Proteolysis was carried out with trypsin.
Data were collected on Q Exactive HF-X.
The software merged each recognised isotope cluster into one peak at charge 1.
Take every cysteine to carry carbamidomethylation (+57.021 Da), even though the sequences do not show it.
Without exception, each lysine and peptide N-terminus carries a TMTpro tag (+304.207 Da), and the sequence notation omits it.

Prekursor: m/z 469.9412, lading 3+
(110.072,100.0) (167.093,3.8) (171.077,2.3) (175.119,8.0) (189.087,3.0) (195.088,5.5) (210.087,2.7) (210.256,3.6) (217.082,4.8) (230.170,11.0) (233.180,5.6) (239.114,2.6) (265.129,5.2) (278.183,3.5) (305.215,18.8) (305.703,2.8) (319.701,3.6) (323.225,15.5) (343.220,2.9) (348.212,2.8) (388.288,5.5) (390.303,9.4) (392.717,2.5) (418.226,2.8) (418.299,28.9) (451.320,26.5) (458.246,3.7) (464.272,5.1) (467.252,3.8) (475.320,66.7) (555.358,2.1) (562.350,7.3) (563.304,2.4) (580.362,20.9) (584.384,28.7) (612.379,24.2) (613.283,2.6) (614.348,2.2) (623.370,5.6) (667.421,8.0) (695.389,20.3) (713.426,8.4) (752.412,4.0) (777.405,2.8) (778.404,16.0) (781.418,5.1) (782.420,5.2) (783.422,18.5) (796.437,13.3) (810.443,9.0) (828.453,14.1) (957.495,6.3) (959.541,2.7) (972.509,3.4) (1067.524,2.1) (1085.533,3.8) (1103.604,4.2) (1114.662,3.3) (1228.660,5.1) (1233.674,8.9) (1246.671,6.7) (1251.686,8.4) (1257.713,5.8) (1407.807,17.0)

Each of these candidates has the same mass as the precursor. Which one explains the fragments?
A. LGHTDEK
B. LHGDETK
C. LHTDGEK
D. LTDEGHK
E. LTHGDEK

The answer is A.

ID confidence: confident, 99%
Fragment assignments:
H immonium	110.072
internal GH-CO	167.093
internal TD-CO	189.087
internal GH	195.088
internal TD	217.082
internal HT	239.114
whole tag	305.215
a1	390.303
b1	418.299
y1	451.320
y5-H2O^2+	458.246
y5^2+	467.252
b2	475.320
y2-H2O	562.350
y2	580.362
a3	584.384
b3	612.379
y3	695.389
b4	713.426
y4	796.437
b5-H2O	810.443
b5	828.453
b6	957.495
y6-H2O	972.509
parent	1407.807